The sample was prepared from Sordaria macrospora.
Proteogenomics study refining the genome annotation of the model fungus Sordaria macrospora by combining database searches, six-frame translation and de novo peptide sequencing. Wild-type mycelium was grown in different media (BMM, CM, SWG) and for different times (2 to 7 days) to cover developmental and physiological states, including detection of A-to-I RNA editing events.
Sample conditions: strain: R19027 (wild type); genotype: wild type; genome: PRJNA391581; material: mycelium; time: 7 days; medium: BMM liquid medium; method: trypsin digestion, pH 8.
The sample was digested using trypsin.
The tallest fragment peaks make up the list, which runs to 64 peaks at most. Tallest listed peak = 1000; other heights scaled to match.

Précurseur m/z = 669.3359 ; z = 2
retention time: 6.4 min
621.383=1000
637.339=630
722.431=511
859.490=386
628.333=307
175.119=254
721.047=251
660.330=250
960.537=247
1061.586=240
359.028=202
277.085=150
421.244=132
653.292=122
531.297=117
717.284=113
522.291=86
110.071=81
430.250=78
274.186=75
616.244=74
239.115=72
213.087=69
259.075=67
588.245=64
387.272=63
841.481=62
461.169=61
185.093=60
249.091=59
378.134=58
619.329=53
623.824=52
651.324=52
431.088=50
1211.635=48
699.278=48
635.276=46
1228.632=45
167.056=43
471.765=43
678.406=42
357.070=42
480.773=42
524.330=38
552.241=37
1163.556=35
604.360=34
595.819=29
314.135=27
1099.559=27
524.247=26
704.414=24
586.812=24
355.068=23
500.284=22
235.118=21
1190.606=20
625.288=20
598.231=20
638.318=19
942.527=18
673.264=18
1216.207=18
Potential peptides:
- M[Oxidation]ETTHTPHLVR - 99%
Mods: oxidation on M1; Formula: C56H92N18O18S; Explained intensity: 79%; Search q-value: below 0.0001; Observed mass: 1336.657 Da; Residues the ladder does not order: none
Marked peaks: 110.071 = immonium H, 175.119 = y(1), 213.087 = b(2)-64, 235.118 = PH internal, 239.115 = TH internal, 249.091 = a(2), 259.075 = b(2)-18, 274.186 = y(2), 277.085 = b(2), 314.135 = b(3)-64, 378.134 = b(3), 387.272 = y(3), 421.244 = y(7)-18(2+), 430.250 = y(7)(2+), 461.169 = b(4)-18, 471.765 = y(8)-18(2+), 480.773 = y(8)(2+), 522.291 = y(9)-18(2+), 524.330 = y(4), 531.297 = y(9)(2+), 552.241 = b(5)-64, 586.812 = y(10)-18(2+), 588.245 = a(5), 595.819 = y(10)(2+), 598.231 = b(5)-18, 604.360 = y(5)-17, 616.244 = b(5), 621.383 = y(5), 637.339 = parent-64(2+), 653.292 = b(6)-64, 660.330 = parent-18(2+), 699.278 = b(6)-18, 704.414 = y(6)-18, 717.284 = b(6), 722.431 = y(6), 841.481 = y(7)-18, 859.490 = y(7), 942.527 = y(8)-18, 960.537 = y(8), 1061.586 = y(9), 1099.559 = b(10)-64, 1163.556 = b(10)